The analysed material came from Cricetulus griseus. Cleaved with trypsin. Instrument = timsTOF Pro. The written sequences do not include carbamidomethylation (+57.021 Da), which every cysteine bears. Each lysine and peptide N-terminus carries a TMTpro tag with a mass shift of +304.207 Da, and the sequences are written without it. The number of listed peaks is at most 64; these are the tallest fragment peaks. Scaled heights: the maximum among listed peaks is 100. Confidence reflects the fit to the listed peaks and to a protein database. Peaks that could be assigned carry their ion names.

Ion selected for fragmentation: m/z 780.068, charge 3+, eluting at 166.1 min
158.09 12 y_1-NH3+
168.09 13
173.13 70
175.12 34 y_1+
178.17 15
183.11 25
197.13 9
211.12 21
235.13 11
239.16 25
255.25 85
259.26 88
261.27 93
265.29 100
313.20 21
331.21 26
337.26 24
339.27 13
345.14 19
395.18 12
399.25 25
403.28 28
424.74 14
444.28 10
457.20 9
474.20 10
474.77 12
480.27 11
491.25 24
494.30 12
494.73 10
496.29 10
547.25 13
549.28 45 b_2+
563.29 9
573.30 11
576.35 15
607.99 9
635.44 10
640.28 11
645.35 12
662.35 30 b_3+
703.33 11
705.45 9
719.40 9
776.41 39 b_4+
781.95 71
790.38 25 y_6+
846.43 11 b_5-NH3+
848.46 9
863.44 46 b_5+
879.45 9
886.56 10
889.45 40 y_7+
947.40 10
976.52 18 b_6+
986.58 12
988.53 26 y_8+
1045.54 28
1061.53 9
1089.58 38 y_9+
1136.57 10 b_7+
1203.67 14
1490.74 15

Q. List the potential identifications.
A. EDINSLCLTVVQNLMER
Estimated probability: 90%

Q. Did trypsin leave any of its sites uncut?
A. Missed cleavages: none.

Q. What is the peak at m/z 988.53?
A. The peak at m/z 988.53 is the ion y_8+, which here means the last 8 residues (VVQNLMER), charge 1+.